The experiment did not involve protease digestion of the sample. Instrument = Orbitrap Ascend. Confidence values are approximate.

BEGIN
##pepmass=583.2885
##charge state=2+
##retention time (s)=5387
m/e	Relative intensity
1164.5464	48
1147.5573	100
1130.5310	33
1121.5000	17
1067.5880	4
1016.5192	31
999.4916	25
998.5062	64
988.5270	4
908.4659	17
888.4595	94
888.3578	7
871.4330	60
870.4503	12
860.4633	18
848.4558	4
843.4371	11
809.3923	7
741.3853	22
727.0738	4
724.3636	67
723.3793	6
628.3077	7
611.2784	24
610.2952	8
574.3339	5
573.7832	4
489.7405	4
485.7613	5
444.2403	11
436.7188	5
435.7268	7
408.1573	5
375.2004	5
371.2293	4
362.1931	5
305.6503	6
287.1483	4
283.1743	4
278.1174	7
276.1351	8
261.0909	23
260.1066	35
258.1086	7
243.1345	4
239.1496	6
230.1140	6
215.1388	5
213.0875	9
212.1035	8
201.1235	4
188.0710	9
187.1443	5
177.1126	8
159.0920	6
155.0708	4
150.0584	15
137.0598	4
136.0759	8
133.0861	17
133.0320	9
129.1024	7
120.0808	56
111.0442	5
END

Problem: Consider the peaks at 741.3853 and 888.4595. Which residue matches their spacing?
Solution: The gap amounts to 147.0742; the matching residue is phenylalanine (F) at residue mass 147.0684.

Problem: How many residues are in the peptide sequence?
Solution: The peptide is 9 residues long.

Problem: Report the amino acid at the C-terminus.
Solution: M = methionine.

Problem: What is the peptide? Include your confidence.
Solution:
1. QEVRDLFQM (99%)

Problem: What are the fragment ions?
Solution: 120.0808 = imm(F), 150.0584 = y1, 230.1140 = a2, 258.1086 = b2, 260.1066 = y2-H2O, 261.0909 = y2-NH3, 276.1351 = int. FQ, 278.1174 = y2, 305.6503 = b5-H2O²⁺, 362.1931 = b6-H2O²⁺, 408.1573 = y3-NH3, 435.7268 = b7-H2O²⁺, 610.2952 = b5-H2O, 611.2784 = b5-NH3, 628.3077 = b5, 723.3793 = b6-H2O, 724.3636 = b6-NH3, 741.3853 = b6, 809.3923 = y6, 860.4633 = a7, 870.4503 = b7-H2O, 871.4330 = b7-NH3, 888.4595 = b7, 908.4659 = y7, 988.5270 = a8, 998.5062 = b8-H2O, 999.4916 = b8-NH3, 1016.5192 = b8

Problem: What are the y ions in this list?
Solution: y1, y2, y6 and y7.